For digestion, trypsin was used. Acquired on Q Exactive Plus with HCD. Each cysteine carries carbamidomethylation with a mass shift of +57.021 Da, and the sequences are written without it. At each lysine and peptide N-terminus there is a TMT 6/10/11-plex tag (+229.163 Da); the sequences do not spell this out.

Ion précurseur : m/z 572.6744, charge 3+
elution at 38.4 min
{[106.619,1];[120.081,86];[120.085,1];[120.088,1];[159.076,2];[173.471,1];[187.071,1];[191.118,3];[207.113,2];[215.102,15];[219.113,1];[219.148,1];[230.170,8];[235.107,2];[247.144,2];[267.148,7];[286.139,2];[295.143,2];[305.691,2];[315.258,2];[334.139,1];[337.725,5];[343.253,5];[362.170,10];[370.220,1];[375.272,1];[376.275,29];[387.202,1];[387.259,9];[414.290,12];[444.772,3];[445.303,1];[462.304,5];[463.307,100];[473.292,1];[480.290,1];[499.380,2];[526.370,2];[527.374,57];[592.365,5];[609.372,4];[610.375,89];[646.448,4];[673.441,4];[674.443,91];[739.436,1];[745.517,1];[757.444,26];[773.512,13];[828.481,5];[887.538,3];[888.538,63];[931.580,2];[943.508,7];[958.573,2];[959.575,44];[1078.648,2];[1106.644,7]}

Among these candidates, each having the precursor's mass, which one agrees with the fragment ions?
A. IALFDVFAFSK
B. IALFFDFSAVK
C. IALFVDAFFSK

It's C: IALFVDAFFSK. How many b and y ions match? 11 for A, 5 for B and 15 for C.

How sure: firm
Assignments:
mz,ion
120.081,imm. F
159.076,DA-28 internal
187.071,DA internal
191.118,AF-28 internal
207.113,FS-28 internal
215.102,VD internal
219.113,AF internal
219.148,FV-28 internal
230.170,intact tag
235.107,FS internal
247.144,FV internal
267.148,FF-28 internal
286.139,VDA internal
295.143,FF internal
305.691,y3^2
315.258,a1
334.139,DAF internal
343.253,b1
362.170,FVD internal
370.220,y4-18^2
376.275,y1
414.290,b2
463.307,y2
499.380,a3
527.374,b3
592.365,y3-18
610.375,y3
646.448,a4
674.443,b4
739.436,y4-18
745.517,a5
757.444,y4
773.512,b5
828.481,y5
888.538,b6
931.580,a7
943.508,y6
959.575,b7
1078.648,a8
1106.644,b8